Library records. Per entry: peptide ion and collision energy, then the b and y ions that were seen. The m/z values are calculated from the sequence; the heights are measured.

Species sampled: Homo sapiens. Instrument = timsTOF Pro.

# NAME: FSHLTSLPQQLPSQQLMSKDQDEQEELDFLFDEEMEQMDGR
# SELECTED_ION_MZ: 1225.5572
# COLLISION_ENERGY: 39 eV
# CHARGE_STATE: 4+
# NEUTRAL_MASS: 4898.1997
m/z | Int. | assignment
----- | ----- | -----
1646.6825 | 47 | y13
1499.6141 | 58 | y12
1386.5300 | 382 | y11
1252.6685 | 209 | b11
1239.4617 | 94 | y10
1124.4347 | 319 | y9
1076.5646 | 393 | b19^2+
1002.4217 | 466 | y16^2+
995.3921 | 293 | y8
969.0011 | 424 | b17^2+
937.9004 | 502 | y15^2+
903.4809 | 283 | b16^2+
883.4672 | 215 | b8
866.3495 | 592 | y7
786.4145 | 366 | b7
735.3090 | 607 | y6
693.7687 | 519 | y11^2+
626.8379 | 502 | b11^2+
606.2664 | 791 | y5
570.2958 | 382 | b10^2+
478.2079 | 1000 | y4
393.7109 | 340 | b7^2+
347.1674 | 801 | y3
232.1404 | 482 | y2

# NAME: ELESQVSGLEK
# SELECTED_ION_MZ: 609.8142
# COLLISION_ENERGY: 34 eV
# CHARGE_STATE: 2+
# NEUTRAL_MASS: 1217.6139
m/z | Int. | assignment
----- | ----- | -----
1089.5786 | 54 | y10
976.4946 | 174 | y9
847.4520 | 413 | y8
760.4199 | 281 | y7
632.3614 | 1000 | y6
533.2930 | 347 | y5
459.2086 | 455 | b4
446.2609 | 60 | y4
389.2395 | 569 | y3

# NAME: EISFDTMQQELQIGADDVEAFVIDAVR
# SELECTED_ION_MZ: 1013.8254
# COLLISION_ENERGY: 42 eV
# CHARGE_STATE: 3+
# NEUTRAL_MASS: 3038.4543
m/z | Int. | assignment
----- | ----- | -----
1589.8170 | 43 | y15
1476.7329 | 166 | y14
1450.6519 | 100 | b12
1419.7114 | 105 | y13
1348.6743 | 160 | y12
1322.5933 | 152 | b11
1282.1208 | 72 | y23^2+
1233.6473 | 201 | y11
1224.6074 | 113 | y22^2+
1209.5093 | 213 | b10
1174.0836 | 123 | y21^2+
1118.6205 | 139 | y10
1108.5634 | 158 | y20^2+
1080.4667 | 217 | b9
1044.5341 | 232 | y19^2+
1019.5520 | 703 | y9
980.5048 | 168 | y18^2+
952.4081 | 213 | b8
915.9835 | 158 | y17^2+
890.5094 | 1000 | y8
859.4414 | 307 | y16^2+
824.3495 | 176 | b7
819.4723 | 943 | y7
795.4121 | 461 | y15^2+
738.8701 | 229 | y14^2+
710.3594 | 156 | y13^2+
693.3090 | 299 | b6
672.4039 | 527 | y6
592.2613 | 201 | b5
573.3355 | 756 | y5
559.8138 | 225 | y10^2+
510.2797 | 133 | y9^2+
477.2344 | 293 | b4
460.2514 | 686 | y4
445.7584 | 18 | y8^2+
410.2398 | 18 | y7^2+
345.2245 | 133 | y3
330.1660 | 21 | b3
287.1714 | 270 | y5^2+
274.1874 | 102 | y2
243.1339 | 211 | b2

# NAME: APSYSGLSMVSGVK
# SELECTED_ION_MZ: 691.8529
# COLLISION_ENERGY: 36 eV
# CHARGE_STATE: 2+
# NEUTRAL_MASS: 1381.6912
m/z | Int. | assignment
----- | ----- | -----
1214.6085 | 309 | y12
1127.5765 | 752 | y11
964.5132 | 1000 | y10
877.4811 | 804 | y9
707.3756 | 979 | y7
620.3436 | 887 | y6
489.3031 | 660 | y5
390.2347 | 186 | y4

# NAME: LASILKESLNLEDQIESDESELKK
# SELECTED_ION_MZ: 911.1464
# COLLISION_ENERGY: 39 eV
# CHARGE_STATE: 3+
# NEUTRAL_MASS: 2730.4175
m/z | Int. | assignment
----- | ----- | -----
1177.5947 | 431 | y10
1174.0974 | 555 | y20^2+
1064.5364 | 568 | b19^2+
1064.5106 | 322 | y9
955.5823 | 404 | b9
935.4680 | 301 | y8
848.4360 | 452 | y7
777.9223 | 377 | b14^2+
733.4091 | 274 | y6
710.8438 | 562 | y12^2+
656.3796 | 952 | b12^2+
653.3303 | 781 | y11^2+
626.4236 | 397 | b6
604.3665 | 658 | y5
591.8583 | 1000 | b11^2+
532.7590 | 938 | y9^2+
388.2918 | 794 | y3
385.2445 | 377 | b4
272.1605 | 616 | b3

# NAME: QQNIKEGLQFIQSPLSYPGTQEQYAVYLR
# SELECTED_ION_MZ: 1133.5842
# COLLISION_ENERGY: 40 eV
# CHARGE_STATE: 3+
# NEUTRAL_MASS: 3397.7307
m/z | Int. | assignment
----- | ----- | -----
1424.7169 | 418 | y12
1394.2030 | 67 | y24^2+
1327.6641 | 597 | y11
1115.5787 | 1000 | b20^2+
1107.0656 | 522 | y19^2+
1050.5234 | 567 | y18^2+
988.0178 | 925 | b17^2+
906.4861 | 925 | b16^2+
862.9702 | 164 | b15^2+
757.9017 | 575 | b13^2+
650.3564 | 537 | b11^2+
550.3348 | 313 | y4

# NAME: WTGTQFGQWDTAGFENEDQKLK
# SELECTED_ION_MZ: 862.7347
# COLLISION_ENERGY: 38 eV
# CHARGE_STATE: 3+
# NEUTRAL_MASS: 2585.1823
m/z | Int. | assignment
----- | ----- | -----
1207.5953 | 620 | y10
1207.5167 | 710 | b10
1200.5587 | 610 | y21^2+
1150.5739 | 550 | y9
1150.0349 | 610 | y20^2+
1071.0004 | 610 | y18^2+
1006.9711 | 820 | y17^2+
1003.5055 | 410 | y8
933.4368 | 510 | y16^2+
906.4105 | 970 | b8
904.9261 | 90 | y15^2+
874.4629 | 530 | y7
721.3304 | 850 | b6
631.3774 | 620 | y5
604.3013 | 1000 | y10^2+
575.7906 | 740 | y9^2+
574.2620 | 670 | b5
502.2564 | 970 | y8^2+
446.2034 | 530 | b4
388.2918 | 980 | y3

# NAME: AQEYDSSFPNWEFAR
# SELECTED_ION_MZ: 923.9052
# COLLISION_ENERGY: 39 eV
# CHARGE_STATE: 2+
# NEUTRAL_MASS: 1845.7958
m/z | Int. | assignment
----- | ----- | -----
1240.5746 | 397 | y10
1153.5425 | 481 | y9
1066.5105 | 69 | y8
928.3683 | 489 | b8
919.4421 | 542 | y7
822.3893 | 405 | y6
781.2999 | 1000 | b7
522.2671 | 397 | y4
393.2245 | 603 | y3
329.1456 | 1000 | b3